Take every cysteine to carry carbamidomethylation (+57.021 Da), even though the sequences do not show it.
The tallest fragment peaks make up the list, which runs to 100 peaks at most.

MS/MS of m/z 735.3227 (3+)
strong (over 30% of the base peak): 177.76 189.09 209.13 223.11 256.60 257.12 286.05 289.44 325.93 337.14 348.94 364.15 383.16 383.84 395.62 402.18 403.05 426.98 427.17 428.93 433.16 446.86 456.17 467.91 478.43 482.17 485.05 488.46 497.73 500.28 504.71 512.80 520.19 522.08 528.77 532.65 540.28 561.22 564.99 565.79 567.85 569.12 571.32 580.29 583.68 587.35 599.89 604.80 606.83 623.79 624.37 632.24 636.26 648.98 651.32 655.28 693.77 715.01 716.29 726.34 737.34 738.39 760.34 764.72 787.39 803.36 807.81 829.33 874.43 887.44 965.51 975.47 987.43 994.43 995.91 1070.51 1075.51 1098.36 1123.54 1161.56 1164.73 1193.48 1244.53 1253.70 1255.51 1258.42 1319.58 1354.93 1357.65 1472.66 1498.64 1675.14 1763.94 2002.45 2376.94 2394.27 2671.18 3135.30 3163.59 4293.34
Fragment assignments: 787.39 is y7+ | 500.28 is y4+ | 975.47 is y9+ | 623.79 is y12++ | 994.43 is y20++ | 189.09 is a2+ | 580.29 is y11++ | 571.32 is y5+
Sequence: SEPTADAGDNSPSSTDTAPLDR
Probability correct: 90%
Modifications: none
Mass error: -2.3 ppm
Backbone bonds with an ion: 7 of 21
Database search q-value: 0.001
From protein: Transducer protein CosT (cosT, Q9HP84)
Taxon: Halobacterium salinarum
Order not fixed by the main ion series: S1-E2, P3-N10, P12-S13, S14-T15, D16-T17, P19-R22

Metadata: The biological source of the sample is Halobacterium salinarum NRC-1. Recorded for this sample: strain: NRC-1; material: cell envelope extract; extract: cell envelope proteins, tryptic digest. Protease for the digest: trypsin. Note that the instrument was maXis.